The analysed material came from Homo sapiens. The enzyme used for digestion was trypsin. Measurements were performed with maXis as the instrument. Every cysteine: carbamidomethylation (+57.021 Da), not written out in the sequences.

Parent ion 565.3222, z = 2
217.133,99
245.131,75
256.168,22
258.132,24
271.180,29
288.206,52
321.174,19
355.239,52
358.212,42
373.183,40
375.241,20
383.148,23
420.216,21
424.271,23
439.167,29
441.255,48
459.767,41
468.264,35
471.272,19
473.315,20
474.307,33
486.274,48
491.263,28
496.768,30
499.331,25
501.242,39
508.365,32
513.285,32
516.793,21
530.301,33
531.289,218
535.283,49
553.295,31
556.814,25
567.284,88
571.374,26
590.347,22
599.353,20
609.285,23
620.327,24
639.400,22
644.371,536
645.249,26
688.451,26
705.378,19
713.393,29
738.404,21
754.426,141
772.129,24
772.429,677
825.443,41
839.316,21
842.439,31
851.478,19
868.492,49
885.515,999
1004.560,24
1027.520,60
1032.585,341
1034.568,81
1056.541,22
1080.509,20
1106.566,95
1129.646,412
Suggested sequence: PFLQLNEIR, confident, 99%
Modified residues: none; Chemical formula: C52H84N14O14; Calculated monoisotopic mass: 1128.6291 Da; Explained intensity: 66%; Source protein: Angiopoietin-related protein 3 (ANGPTL3, Q9Y5C1); Position in protein: 227-235; Species: Homo sapiens; Measured neutral mass: 1128.630 Da; Peptide ends: one end was not made by the enzyme; Order not fixed by the main ion series: I8-R9
Peak identities:
217.133,99 "a2"
245.131,75 "b2"
256.168,22 "?"
258.132,24 "?"
271.180,29 "y2-NH3"
288.206,52 "y2"
321.174,19 "?"
355.239,52 "?"
358.212,42 "b3"
373.183,40 "?"
375.241,20 "?"
383.148,23 "?"
420.216,21 "?"
424.271,23 "?"
439.167,29 "?"
441.255,48 "?"
459.767,41 "?"
468.264,35 "b4-H2O"
471.272,19 "?"
473.315,20 "?"
474.307,33 "?"
486.274,48 "b4"
491.263,28 "?"
496.768,30 "?"
499.331,25 "?"
501.242,39 "?"
508.365,32 "?"
513.285,32 "y4-H2O"
516.793,21 "y8 2+"
530.301,33 "?"
531.289,218 "y4"
535.283,49 "?"
553.295,31 "?"
556.814,25 "prec-NH3 2+"
567.284,88 "?"
571.374,26 "?"
590.347,22 "?"
599.353,20 "b5"
609.285,23 "?"
620.327,24 "?"
639.400,22 "?"
644.371,536 "y5"
645.249,26 "?"
688.451,26 "?"
705.378,19 "?"
713.393,29 "b6"
738.404,21 "?"
754.426,141 "y6-H2O"
772.129,24 "?"
772.429,677 "y6"
825.443,41 "?"
839.316,21 "?"
842.439,31 "b7"
851.478,19 "?"
868.492,49 "y7-NH3"
885.515,999 "y7"
1004.560,24 "?"
1027.520,60 "?"
1032.585,341 "y8"
1034.568,81 "?"
1056.541,22 "?"
1080.509,20 "?"
1106.566,95 "?"
1129.646,412 "?"